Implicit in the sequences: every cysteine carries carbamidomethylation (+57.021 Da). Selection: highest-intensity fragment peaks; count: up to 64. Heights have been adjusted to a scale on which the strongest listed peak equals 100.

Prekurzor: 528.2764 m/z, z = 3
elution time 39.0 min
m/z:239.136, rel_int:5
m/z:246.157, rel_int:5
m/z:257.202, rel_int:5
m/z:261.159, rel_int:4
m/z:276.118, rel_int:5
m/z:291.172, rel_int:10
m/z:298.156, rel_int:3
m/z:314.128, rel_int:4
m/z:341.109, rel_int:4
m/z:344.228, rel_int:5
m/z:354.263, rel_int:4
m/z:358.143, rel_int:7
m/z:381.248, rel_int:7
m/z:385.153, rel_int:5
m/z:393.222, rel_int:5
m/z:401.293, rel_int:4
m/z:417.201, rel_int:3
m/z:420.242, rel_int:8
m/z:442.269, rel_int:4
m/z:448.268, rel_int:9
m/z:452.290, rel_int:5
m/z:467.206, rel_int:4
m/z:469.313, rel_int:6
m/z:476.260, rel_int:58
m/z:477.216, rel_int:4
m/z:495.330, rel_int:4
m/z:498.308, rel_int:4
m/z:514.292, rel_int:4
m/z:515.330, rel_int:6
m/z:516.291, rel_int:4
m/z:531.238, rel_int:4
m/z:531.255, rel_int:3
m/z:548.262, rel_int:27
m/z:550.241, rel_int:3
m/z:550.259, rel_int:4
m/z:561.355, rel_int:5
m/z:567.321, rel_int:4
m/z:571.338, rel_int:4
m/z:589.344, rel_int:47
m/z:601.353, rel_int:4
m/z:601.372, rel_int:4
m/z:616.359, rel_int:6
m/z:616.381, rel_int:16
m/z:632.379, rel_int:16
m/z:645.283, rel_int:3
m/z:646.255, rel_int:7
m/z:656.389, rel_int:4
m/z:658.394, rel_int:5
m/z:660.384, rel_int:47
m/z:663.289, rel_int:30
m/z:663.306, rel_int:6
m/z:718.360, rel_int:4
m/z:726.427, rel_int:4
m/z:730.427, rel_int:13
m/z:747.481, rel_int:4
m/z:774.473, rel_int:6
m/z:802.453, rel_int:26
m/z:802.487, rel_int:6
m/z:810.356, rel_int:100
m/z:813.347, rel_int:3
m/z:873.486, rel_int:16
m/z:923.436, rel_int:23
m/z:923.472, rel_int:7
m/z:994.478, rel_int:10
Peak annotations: 261.159 is int(IF), 381.248 is int(PLGI), 448.268 is a5, 452.290 is int(PLGIA), 476.260 is b5, 531.238 is y4-NH3, 548.262 is y4, 571.338 is b6-H2O, 589.344 is b6, 645.283 is y5-H2O, 646.255 is y5-NH3, 660.384 is b7, 663.289 is y5, 810.356 is y6, 923.436 is y7, 994.478 is y8
Best hit: HAPLGIAIFDNQMR
Confidence: 0.90
Alternative assignments: none
Modifications: none; Theoretical neutral mass: 1581.8086 Da; Error: -0.8 ppm; Taxon: Caulobacter vibrioides; Observed mass: 1581.807 Da; Order taken from the database: H1-G5, N11-R14

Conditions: The sample was prepared from Caulobacter vibrioides NA1000. The sample: strain: NA1000; material: whole cells. Proteins were digested with trypsin. MS/MS acquired on timsTOF Pro.